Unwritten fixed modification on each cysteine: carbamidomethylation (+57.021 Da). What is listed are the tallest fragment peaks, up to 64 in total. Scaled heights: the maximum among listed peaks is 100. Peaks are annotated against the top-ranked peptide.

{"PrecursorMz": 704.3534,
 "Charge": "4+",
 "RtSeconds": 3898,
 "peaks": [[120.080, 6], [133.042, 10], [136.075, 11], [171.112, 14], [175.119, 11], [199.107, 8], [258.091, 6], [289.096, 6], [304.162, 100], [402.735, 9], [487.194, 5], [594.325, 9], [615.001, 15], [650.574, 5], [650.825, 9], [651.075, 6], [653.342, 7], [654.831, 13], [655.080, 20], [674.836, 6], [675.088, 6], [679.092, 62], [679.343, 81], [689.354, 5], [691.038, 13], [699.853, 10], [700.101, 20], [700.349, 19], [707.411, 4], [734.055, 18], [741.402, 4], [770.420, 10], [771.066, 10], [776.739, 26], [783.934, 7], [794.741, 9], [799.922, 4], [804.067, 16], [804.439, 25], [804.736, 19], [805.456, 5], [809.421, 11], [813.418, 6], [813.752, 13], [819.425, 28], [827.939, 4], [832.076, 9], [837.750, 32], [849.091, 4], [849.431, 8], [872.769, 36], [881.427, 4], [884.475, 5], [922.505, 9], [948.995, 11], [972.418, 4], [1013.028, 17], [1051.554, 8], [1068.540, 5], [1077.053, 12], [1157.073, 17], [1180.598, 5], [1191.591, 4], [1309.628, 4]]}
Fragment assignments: 133.042 is C(cam) immonium | 171.112 is a2 | 175.119 is y1 | 199.107 is b2 | 304.162 is y2 | 487.194 is b4 | 615.001 is y15(3+) | 653.342 is y16(3+) | 654.831 is y21(4+) | 655.080 is y21(4+) 13C | 679.092 is y22(4+) | 679.343 is y22(4+) 13C | 691.038 is y17(3+) | 699.853 is precursor-H2O(4+) | 700.101 is precursor-NH3(4+) | 700.349 is precursor-NH3(4+) 13C | 734.055 is y18(3+) | 776.739 is y19(3+) | 799.922 is y13-NH3(2+) | 819.425 is y20(3+) | 837.750 is b21(3+) | 872.769 is y21(3+) | 972.418 is b8
Top candidate: TPCQQELDQVLERISTMRLPDER, probability 90%
Mods: only the fixed ones; Chemical formula: C116H196N36O41S2; Precursor mass error: +1.6 ppm; Matched intensity: 61%; Backbone bonds with an ion: 10 of 22; Precursor neutral mass: 2813.384 Da

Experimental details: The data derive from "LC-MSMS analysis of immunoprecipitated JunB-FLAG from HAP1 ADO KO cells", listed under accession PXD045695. The sample is from Homo sapiens. Sample details: strain: HAP1; material: cells; genotype: ADO knockout, transfected with JUNB-FLAG plasmid; health: chronic myelogenous leukemia derived cell line; treatment: non-targeting control siRNA; dose: 25 nM siRNA; medium: IMDM; extract: JUNB-FLAG immunoprecipitation (Flag-Trap), Arg-C digest. Peptides were fragmented with HCD and the spectra were recorded on Orbitrap Eclipse.